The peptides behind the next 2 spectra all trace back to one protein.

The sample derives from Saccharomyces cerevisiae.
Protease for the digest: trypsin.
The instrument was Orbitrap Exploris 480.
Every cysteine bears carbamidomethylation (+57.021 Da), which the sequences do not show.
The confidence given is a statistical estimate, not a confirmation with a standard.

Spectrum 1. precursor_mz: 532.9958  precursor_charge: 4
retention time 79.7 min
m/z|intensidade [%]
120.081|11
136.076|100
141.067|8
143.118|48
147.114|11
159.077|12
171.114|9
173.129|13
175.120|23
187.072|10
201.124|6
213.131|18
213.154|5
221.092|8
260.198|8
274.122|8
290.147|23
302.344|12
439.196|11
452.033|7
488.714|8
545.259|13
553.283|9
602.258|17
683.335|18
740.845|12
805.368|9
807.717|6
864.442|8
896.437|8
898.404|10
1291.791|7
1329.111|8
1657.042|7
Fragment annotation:
136.08: immonium Y
143.12: a2
159.08: internal GE-CO
171.11: b2
175.12: y1
187.07: internal GE
221.09: internal YG
290.15: y2
488.71: y7++
545.26: y8++
683.34: y10++
740.85: y11++
805.37: y12++
898.40: y14++
Best hit: GIYGEEDYILHYDRDDR (very high, 99%)

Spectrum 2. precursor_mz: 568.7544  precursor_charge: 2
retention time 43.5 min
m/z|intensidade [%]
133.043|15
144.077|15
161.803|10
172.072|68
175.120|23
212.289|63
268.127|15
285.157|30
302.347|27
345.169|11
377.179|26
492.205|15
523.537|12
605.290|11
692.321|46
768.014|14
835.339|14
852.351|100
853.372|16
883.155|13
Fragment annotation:
133.04: immonium C(cam)
144.08: a2
172.07: b2
175.12: y1
268.13: b3-NH3
285.16: b3
377.18: y3
492.21: y4
605.29: y5
692.32: y6
852.35: y7
Best hit: NGICSIDSDR (very high, 99%)

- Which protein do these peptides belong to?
  Putative mitochondrial translation system component PET127 (PET127, P32606).

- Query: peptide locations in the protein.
  NGICSIDSDR (321-330), GIYGEEDYILHYDRDDR (501-517).

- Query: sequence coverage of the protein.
  In residues: 27 of 800, or 3%.